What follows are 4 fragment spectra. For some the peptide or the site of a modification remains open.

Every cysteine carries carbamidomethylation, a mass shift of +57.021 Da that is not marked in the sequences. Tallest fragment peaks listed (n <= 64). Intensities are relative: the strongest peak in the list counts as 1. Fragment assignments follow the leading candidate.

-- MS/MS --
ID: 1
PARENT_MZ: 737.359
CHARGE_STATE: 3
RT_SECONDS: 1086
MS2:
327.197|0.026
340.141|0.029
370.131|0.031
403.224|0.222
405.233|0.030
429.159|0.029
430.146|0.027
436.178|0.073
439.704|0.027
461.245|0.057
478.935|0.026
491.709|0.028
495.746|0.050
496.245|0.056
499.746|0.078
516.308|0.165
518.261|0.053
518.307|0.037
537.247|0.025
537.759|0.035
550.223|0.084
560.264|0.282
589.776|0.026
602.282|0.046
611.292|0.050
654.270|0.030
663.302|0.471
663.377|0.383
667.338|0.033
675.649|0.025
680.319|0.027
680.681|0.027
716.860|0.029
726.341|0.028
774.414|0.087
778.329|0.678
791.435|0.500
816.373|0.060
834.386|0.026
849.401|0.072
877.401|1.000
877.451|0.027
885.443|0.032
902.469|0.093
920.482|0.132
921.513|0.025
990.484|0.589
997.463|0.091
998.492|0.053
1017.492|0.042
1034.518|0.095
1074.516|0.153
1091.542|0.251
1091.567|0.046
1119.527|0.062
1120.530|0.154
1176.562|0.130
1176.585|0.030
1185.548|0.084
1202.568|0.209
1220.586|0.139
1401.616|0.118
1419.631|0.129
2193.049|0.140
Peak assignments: none made
Best hit: unassigned

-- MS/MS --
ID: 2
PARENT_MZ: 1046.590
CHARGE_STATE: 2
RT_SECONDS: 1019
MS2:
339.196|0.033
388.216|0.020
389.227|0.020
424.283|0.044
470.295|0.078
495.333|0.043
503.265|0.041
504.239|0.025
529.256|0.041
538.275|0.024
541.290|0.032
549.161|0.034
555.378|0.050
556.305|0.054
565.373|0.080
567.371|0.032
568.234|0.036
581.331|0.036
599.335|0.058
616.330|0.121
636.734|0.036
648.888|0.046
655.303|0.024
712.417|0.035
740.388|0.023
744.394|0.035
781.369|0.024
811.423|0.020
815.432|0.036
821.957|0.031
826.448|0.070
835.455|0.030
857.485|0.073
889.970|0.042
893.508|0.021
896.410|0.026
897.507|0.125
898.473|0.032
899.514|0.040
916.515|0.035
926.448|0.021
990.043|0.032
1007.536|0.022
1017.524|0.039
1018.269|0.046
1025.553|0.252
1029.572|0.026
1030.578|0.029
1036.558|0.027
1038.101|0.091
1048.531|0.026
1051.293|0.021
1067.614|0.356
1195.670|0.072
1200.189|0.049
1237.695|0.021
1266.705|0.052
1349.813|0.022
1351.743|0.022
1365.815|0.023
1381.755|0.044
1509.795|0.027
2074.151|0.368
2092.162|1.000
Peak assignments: none made
Best hit: unassigned

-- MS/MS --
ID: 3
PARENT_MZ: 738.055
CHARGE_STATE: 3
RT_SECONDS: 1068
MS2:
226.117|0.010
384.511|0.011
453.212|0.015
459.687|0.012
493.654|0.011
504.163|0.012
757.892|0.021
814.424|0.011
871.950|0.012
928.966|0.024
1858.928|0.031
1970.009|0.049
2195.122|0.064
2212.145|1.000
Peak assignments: none made
Best hit: unknown

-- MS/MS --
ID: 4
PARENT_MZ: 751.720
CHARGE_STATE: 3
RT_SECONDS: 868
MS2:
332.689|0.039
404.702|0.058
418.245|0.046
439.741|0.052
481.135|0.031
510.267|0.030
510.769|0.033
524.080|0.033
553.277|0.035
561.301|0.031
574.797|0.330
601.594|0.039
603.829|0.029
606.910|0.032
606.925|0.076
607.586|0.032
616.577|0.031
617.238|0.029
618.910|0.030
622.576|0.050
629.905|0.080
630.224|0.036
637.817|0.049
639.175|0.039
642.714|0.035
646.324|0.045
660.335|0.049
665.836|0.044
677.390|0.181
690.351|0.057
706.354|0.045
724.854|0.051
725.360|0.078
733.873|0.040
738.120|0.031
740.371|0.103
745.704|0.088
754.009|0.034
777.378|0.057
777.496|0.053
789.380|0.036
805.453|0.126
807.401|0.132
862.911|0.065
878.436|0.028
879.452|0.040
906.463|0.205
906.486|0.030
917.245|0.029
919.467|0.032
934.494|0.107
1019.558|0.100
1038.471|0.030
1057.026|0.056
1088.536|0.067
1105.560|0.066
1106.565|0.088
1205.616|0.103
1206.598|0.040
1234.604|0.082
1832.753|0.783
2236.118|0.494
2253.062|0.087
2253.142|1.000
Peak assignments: none made
Best hit: no peptide assigned

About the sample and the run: This sample is of Homo sapiens origin. Peptides were generated by digestion with trypsin. Mass spectrometer: timsTOF Pro. Fragmentation method: CID.